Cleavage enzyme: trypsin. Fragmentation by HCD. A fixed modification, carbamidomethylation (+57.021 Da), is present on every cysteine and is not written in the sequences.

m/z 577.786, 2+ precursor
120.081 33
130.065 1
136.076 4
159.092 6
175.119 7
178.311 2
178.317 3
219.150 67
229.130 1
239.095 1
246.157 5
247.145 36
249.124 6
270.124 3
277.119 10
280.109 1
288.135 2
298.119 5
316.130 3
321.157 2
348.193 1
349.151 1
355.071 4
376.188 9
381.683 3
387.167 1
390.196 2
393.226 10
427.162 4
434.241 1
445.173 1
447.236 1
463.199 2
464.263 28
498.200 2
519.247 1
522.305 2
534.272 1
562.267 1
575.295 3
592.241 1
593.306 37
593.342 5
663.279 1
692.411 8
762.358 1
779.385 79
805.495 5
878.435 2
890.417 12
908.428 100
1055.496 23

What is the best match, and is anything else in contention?
VFEWEAFAR
Conf.: almost certain
Other candidates: n/a

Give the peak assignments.
120.081 immonium F | 159.092 immonium W | 175.119 y1 | 219.150 a2 | 246.157 y2 | 247.145 b2 | 249.124 internal FE-CO | 277.119 internal FE | 288.135 internal EW-CO | 298.119 internal EW-H2O | 316.130 internal EW | 348.193 a3 | 376.188 b3 | 381.683 y6-NH3^2+ | 387.167 internal WEA | 390.196 y6^2+ | 393.226 y3 | 427.162 internal EWE-H2O | 445.173 internal EWE | 447.236 y4-NH3 | 463.199 internal FEW | 464.263 y4 | 519.247 y8-H2O^2+ | 534.272 a4 | 562.267 b4 | 575.295 y5-H2O | 592.241 internal FEWE | 593.306 y5 | 779.385 y6 | 890.417 y7-H2O | 908.428 y7 | 1055.496 y8

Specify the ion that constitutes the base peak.
m/z 908.428 is labelled y7, which refers to the last 7 residues (EWEAFAR), charge 1+.

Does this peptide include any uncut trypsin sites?
Count: 0.

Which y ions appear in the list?
y1, y2, y3, y4, y5, y6, y7 and y8.

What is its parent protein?
Phosphoglycerate kinase 1 (PGK1, P00558), residues 342 to 350.